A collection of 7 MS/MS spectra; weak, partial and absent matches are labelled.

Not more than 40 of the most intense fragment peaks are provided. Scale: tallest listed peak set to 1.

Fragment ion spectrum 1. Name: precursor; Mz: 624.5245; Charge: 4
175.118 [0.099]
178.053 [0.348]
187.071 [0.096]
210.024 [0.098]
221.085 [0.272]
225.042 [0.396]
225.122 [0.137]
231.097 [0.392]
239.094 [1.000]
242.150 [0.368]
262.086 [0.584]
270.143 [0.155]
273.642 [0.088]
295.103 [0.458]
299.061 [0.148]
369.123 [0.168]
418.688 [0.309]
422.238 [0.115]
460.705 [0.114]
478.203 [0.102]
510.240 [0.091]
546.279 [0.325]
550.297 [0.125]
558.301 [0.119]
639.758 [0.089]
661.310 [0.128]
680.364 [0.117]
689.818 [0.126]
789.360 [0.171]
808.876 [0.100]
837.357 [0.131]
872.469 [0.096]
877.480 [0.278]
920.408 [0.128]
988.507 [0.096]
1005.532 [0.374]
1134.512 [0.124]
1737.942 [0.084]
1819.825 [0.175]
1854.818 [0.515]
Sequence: unassigned

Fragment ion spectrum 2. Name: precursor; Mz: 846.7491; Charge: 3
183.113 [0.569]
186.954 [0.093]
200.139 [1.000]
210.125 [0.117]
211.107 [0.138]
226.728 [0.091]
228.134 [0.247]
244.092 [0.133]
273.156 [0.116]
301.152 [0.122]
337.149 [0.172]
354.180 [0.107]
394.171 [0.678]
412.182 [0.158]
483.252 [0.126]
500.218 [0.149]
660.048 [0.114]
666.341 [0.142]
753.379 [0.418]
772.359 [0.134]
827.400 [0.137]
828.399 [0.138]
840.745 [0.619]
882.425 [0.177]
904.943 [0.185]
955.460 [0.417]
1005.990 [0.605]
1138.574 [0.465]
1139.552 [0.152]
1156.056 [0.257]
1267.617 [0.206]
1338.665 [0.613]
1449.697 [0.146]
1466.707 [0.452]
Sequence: QVGSGVTTDQVQAEAK[+57.0215]ESGPTTYK
Match probability: 0.35
Close rivals: something unlisted, 0.65
What each peak is: y6 = 666.34, y7 = 753.38, y8 = 882.43, y10 = 1138.57, y11 = 1267.62, y12 = 1338.67, y13 = 1466.71, y16 2+ = 904.94, y17 2+ = 955.46, y18 2+ = 1005.99, y22 2+ = 1156.06, b2 = 228.13, y13-NH3 = 1449.70, b2-H2O = 210.13, b2-NH3 = 211.11, b4-H2O = 354.18, b5-NH3 = 412.18, b9-H2O = 827.40, a2 = 200.14, precursor-H2O 3+ = 840.75, int. DQ = 244.09, int. VGSG = 301.15, b9-H2O isotope = 828.40

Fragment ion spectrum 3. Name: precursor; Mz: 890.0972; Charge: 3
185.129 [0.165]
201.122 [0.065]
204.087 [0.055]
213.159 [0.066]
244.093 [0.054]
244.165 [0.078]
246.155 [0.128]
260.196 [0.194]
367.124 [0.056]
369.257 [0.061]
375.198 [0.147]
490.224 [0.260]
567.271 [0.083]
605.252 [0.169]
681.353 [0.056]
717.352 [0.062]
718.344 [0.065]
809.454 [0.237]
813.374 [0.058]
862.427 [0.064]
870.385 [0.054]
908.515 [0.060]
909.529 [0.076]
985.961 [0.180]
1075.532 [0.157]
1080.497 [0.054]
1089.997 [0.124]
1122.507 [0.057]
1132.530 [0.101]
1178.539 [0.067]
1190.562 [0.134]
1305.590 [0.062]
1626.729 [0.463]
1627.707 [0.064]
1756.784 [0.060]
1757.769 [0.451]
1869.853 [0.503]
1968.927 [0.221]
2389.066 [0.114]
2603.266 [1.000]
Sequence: AIQDGTIVLMGTYDDGATKLN[+0.9840]DEAR
Match probability: 0.98
Close rivals: none
Error: -0.0 ppm | Species: Homo sapiens
What each peak is: y2 = 246.16, y3 = 375.20, y4 = 490.22, y5 = 605.25, y6 = 718.34, y10 = 1075.53, y11 = 1190.56, y12 = 1305.59, y15 = 1626.73, y16 = 1757.77, y22 2+ = 1178.54, b2 = 185.13, y16-H2O 2+ = 870.39, b7-H2O = 681.35, int. DGA = 244.09

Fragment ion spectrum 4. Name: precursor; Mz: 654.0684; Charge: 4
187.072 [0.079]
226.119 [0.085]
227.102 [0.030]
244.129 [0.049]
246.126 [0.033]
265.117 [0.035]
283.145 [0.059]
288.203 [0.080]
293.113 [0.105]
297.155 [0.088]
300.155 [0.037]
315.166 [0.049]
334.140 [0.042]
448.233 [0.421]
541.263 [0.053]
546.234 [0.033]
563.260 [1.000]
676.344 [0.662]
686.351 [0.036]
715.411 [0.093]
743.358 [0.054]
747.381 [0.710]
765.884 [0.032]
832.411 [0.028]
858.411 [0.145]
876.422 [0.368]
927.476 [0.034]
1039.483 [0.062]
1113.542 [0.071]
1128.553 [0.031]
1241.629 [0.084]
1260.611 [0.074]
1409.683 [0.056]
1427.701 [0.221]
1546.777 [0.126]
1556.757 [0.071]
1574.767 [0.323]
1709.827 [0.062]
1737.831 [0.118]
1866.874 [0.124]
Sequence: unknown

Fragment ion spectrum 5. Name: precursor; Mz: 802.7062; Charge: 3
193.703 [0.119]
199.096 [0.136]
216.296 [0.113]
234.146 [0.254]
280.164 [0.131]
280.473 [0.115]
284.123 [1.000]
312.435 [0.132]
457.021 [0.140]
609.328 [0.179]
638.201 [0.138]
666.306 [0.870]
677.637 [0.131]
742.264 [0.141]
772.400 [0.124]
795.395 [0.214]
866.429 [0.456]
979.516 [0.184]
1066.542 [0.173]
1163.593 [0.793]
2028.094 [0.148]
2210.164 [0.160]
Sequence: EVENDEMPADLPSLAADFVESK
Match probability: 0.90
Close rivals: none
Error: +1.0 ppm | Species: Homo sapiens | Cleavage: one end was not made by the enzyme
What each peak is: y2 = 234.15, y5 = 609.33, y7 = 795.40, y8 = 866.43, y9 = 979.52, y10 = 1066.54, y11 = 1163.59, int. PAD = 284.12

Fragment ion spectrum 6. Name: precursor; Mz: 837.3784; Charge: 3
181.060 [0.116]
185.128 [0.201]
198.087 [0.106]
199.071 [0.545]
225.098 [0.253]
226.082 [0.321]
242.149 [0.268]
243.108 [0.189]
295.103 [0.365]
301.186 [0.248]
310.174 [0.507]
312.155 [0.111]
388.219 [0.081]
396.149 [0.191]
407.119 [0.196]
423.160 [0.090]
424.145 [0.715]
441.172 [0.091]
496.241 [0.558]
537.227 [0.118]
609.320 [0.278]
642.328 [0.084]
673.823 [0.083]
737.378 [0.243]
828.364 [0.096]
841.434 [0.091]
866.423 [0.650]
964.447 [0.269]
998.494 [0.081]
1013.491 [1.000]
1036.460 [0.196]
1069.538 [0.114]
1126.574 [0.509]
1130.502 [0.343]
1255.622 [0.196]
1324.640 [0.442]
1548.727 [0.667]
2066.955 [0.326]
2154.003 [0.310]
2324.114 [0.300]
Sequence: KSC[+57.0215]ASSAAC[+57.0215]LIASAGYQSFC[+57.0215]SPGK as its M+2 isotope
Match probability: 0.40
Close rivals: KSC[+57.0215]ASSAAC[+57.0215]LIASAGYQ[+0.9840]SFC[+57.0215]SPGK as its M+1 isotope, 0.20; something unlisted, 0.40
A deamidated peptide is hard to tell from a heavier isotope of the unmodified one.
What each peak is, taking the likeliest candidate: y3 = 301.19, y4 = 388.22, y10 = 1130.50, b10 = 1036.46

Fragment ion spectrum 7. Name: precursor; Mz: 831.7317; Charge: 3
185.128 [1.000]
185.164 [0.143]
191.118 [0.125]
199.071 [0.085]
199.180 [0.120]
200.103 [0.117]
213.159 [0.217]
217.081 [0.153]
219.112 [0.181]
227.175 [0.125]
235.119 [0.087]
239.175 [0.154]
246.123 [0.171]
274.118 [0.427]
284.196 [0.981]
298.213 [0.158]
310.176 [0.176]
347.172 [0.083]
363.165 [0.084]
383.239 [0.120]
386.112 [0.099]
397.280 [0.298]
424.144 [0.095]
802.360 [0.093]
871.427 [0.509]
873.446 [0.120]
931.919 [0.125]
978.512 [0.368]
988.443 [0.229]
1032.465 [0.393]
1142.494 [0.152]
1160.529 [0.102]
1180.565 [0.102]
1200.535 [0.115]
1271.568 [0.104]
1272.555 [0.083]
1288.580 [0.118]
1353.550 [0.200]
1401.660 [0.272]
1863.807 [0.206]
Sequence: SWVPHTFESELSDPVELLVAES + a sodium ion in place of a proton (+21.982 Da) (site open)
Match probability: 0.40
Close rivals: something unlisted, 0.60
What each peak is: y9 = 978.51, y11 = 1180.57, b2 = 274.12, b10 = 1200.54, b16 2+ = 931.92, b17 2+ = 988.44, y2-H2O = 217.08, a2 = 246.12

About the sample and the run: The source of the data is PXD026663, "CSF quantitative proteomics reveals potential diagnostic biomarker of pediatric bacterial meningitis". Species: Homo sapiens. Enzymatic digestion was performed using trypsin. Note that the instrument was Q Exactive. These are deconvoluted peaks, so an ion of higher charge, the precursor included, can appear at its 1+ m/z.